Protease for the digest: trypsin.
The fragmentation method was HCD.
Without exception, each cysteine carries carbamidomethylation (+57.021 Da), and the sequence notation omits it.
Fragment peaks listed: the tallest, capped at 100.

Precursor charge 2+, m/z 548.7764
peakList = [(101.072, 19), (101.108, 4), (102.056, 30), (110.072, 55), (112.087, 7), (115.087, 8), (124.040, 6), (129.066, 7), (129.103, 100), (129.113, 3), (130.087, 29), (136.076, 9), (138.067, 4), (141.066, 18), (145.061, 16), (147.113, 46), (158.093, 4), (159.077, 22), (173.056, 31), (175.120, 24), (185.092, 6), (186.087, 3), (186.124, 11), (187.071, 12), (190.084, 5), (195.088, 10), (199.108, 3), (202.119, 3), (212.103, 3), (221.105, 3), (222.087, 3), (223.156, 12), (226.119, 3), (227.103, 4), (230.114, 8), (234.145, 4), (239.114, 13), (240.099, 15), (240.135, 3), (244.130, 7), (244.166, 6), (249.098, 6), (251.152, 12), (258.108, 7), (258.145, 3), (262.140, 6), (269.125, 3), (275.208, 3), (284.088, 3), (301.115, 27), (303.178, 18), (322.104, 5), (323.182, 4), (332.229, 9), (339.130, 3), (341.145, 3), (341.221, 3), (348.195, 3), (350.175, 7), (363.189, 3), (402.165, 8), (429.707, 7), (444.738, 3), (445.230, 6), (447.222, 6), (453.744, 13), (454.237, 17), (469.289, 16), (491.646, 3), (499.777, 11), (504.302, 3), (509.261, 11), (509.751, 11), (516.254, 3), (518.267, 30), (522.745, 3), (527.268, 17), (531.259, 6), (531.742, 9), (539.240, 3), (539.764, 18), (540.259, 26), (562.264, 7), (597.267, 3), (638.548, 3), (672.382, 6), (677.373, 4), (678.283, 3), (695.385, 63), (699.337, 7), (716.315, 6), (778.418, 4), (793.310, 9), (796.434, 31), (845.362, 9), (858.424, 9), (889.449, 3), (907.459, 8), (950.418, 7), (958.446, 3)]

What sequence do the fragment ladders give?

The neutral mass calculated from the precursor m/z 548.7764 and charge 2+ is 1095.538 Da.

Reading the y ions from the C-terminus, with water plus a proton (19.018) as the start:
y1 147.113: +128.095 = K
y2 275.208: +128.095 = K
y3 332.229: +57.021 = G
y4 469.289: +137.060 = H
y6 695.385: +226.096 = a gap that fits E + P (order open)
y7 796.434: +101.049 = T
What is left from the last y ion to MH+: 300.11 = a gap that fits H + Y, or N + W (order open)

b series, reading in from the N-terminus, initial value a proton (1.007):
b ion 173.056: +172.049 = a gap that fits D + G (order open)
b ion 301.115: +128.059 = Q
b ion 402.165: +101.050 = T

These singly charged ions give only part of the sequence: <172.049>QT<226.096>HGKK.

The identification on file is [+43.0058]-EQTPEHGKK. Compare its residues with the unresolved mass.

172.049 Da is [+43.0058]-E, whose residues add up to 172.048.
226.096 Da is PE, whose residues add up to 226.095.
Its calculated mass is 1095.531 Da, and the precursor gives 1095.538.

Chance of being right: 99%
Peak labels: 101.072: imm. Q, 101.108: imm. K, 102.056: imm. E, 110.072: imm. H, 129.103: y1-H2O+, 130.087: y1-NH3+, 145.061: a1+, 147.113: y1+, 173.056: b1+, 275.208: y2+, 284.088: b2-NH3+, 301.115: b2+, 323.182: int HGK, 332.229: y3+, 348.195: y6++, 402.165: b3+, 453.744: y8-H2O++, 454.237: y8-NH3++, 469.289: y4+, 539.764: parent-H2O++, 540.259: parent-NH3++, 677.373: y6-H2O+, 695.385: y6+, 778.418: y7-H2O+, 796.434: y7+, 907.459: y8-NH3+